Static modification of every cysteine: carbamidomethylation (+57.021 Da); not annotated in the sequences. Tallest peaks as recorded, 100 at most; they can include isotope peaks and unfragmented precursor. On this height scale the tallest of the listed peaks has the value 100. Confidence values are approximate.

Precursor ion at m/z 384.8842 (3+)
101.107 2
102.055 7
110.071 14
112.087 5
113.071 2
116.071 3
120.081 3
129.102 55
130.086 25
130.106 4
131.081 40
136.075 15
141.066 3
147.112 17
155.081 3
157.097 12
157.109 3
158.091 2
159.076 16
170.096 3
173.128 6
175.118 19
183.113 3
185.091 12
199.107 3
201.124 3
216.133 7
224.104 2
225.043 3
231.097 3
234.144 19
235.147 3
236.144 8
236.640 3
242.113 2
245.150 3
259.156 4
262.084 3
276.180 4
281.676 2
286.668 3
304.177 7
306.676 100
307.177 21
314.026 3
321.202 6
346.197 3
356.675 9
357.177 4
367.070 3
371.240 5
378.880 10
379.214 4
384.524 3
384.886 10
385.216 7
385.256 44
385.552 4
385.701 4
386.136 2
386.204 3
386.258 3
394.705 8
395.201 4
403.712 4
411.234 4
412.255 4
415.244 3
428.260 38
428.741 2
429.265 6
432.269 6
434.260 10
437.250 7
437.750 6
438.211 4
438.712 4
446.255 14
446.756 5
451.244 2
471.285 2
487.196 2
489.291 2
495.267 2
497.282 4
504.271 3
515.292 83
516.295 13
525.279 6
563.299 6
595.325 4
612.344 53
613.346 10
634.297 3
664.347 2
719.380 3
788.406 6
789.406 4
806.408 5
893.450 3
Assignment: RFKGTESISK
How sure: confident
Mods: none; Calculated mass: 1151.6299 Da; Share of listed intensity explained: 27%; Bond coverage: 8 of 9; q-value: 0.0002; Protein's organism: Homo sapiens; Observed mass: 1151.631 Da
Annotation:
* 147.11 = y1 +K
* 234.14 = y2 +S
* 434.26 = y4 +SI
* 563.30 = y5 +E
* 664.35 = y6 +T
* 304.18 = b2 +RF
* 432.27 = b3 +K
* 489.29 = b4 +G
* 245.15 = b4(2+)
* 719.38 = b6 +TE
* 806.41 = b7 +S
* 403.71 = b7(2+)
* 129.10 = y1-H2O
* 130.09 = y1-NH3
* 216.13 = y2-H2O
* 415.24 = b3-NH3
* 471.29 = b4-H2O
* 236.14 = b4-H2O(2+)
* 236.64 = b4-NH3(2+)
* 286.67 = b5-H2O(2+)
* 788.41 = b7-H2O
* 394.71 = b7-H2O(2+)
* 395.20 = b7-NH3(2+)
* 451.24 = b8-H2O(2+)
* 276.18 = a2
* 378.88 = precursor-H2O(3+)
* 101.11 = imm(K)
* 102.06 = imm(E)
* 112.09 = imm(R-NH3)
* 120.08 = imm(F)
* 130.11 = y1-H2O 13C
* 235.15 = y2 13C
* 379.21 = precursor-H2O(3+) 13C
* 789.41 = b7-H2O 13C

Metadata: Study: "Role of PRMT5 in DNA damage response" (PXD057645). Species: Homo sapiens. Cleaved with trypsin. How were the spectra acquired? On Orbitrap Exploris 240, using HCD.